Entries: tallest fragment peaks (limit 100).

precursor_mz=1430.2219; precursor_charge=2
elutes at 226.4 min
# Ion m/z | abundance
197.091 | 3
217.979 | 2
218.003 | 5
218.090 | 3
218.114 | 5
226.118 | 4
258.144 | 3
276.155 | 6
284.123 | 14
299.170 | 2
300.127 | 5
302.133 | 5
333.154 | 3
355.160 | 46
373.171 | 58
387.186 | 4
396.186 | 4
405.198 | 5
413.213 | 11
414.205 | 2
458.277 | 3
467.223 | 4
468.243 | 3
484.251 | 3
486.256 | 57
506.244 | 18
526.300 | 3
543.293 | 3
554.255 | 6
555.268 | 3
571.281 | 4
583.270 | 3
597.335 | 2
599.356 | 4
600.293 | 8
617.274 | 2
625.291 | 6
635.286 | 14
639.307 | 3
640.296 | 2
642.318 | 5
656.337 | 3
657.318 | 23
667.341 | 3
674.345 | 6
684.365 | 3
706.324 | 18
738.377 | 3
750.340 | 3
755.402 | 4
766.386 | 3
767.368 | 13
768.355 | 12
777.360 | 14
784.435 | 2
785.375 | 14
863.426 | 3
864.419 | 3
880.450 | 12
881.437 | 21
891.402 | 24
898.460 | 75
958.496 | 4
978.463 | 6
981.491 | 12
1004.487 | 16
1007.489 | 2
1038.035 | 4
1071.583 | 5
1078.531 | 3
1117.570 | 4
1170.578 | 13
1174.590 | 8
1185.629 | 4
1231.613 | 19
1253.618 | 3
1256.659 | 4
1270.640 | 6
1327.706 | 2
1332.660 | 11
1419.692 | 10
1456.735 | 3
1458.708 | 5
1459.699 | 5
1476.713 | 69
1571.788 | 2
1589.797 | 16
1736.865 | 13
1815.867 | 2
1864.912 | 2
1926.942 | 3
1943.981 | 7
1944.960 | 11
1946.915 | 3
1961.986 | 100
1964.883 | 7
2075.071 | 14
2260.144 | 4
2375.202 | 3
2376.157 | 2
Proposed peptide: (ac)-TASALNGQLPQFIGSTGGLLNAAETEEK 99%
Modifications: acetylation on the N-terminus | Chemical formula: C123H199N33O45 | Theoretical neutral mass: 2858.4298 Da | Mass error: -0.2 ppm | Backbone bonds with an ion: 24 of 27 | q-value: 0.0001 | Precursor neutral mass: 2858.429 Da | Residues the ladder does not order: T1-S3, E27-K28
Marked peaks: 276.16 y2, 405.20 y3, 506.24 y4, 635.29 y5, 706.32 y6, 777.36 y7, 891.40 y8, 1004.49 y9, 1117.57 y10, 1174.59 y11, 1231.61 y12, 1332.66 y13, 1419.69 y14, 1476.71 y15, 1589.80 y16, 1736.87 y17, 1864.91 y18, 1961.99 y19, 981.49 y19(2+), 2075.07 y20, 1038.04 y20(2+), 2260.14 y22, 302.13 b3, 373.17 b4, 486.26 b5, 600.29 b6, 657.32 b7, 785.38 b8, 898.46 b9, 1270.64 b12, 258.14 y2-H2O, 387.19 y3-H2O, 617.27 y5-H2O, 1458.71 y15-H2O, 1459.70 y15-NH3, 1571.79 y16-H2O, 1943.98 y19-H2O, 1944.96 y19-NH3, 197.09 b2-H2O, 284.12 b3-H2O, 355.16 b4-H2O, 468.24 b5-H2O, 583.27 b6-NH3, 639.31 b7-H2O, 640.30 b7-NH3, 767.37 b8-H2O, 768.36 b8-NH3, 880.45 b9-H2O, 881.44 b9-NH3, 1253.62 b12-NH3, 226.12 PQ internal, 299.17 ALN internal, 300.13 NGQ internal, 413.21 LNGQ internal, 543.29 PQFIG internal

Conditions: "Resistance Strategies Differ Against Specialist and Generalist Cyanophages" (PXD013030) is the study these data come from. Conditions of this sample: organism: Synechococcus; treatment: uninfected. Proteolysis was carried out with trypsin. The measurements used Q Exactive as the mass spectrometer and HCD for fragmentation.